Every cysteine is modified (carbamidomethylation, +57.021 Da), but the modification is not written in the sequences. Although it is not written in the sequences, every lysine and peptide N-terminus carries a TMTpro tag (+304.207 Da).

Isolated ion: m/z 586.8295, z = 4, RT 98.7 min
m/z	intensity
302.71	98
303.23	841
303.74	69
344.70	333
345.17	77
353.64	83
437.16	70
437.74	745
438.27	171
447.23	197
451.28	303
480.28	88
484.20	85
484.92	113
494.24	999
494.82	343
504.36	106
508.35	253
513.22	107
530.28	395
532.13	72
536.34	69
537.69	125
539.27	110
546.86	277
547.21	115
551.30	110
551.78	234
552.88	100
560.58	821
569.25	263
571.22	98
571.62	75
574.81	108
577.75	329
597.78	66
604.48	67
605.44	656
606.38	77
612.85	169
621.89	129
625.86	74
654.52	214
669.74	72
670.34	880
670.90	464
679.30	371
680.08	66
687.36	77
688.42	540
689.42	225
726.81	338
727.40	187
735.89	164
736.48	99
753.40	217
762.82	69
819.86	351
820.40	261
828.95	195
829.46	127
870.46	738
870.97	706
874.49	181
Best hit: AALQWIDFQFNTPGK
Assignment confidence: 99%
PTMs: only the fixed ones | Calculated monoisotopic mass: 2343.2872 Da | Mass error: +0.7 ppm | Explained intensity: 33% | Protein: Sugar uptake ABC transporter sugar-binding protein (KY5_7913, A0A291QMI5) | Location: 324-338 | Neutral mass: 2343.289 Da | Residues the ladder does not order: A1-A2, L3-Q4, F8-F10
Annotation: 303.23 -> y3(2+); 447.23 -> b2; 451.28 -> y1; 508.35 -> y2; 551.78 -> b7(2+); 605.44 -> y3; 606.38 -> y3 iso1; 621.89 -> y8(2+); 679.30 -> y9(2+); 688.42 -> b4; 735.89 -> y10(2+); 762.82 -> b10(2+); 819.86 -> b11(2+); 828.95 -> y11(2+); 870.46 -> b12(2+); 874.49 -> b5

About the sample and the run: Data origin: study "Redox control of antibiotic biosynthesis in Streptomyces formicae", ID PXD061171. The sample derives from Streptomyces formicae. Sample conditions: material: whole-cell biomass; medium: SFM agar; time: 5 days growth. Protease for the digest: trypsin. Instrument: Orbitrap Eclipse, CID. Low-resolution MS/MS; allow 0.5 m/z on fragment masses.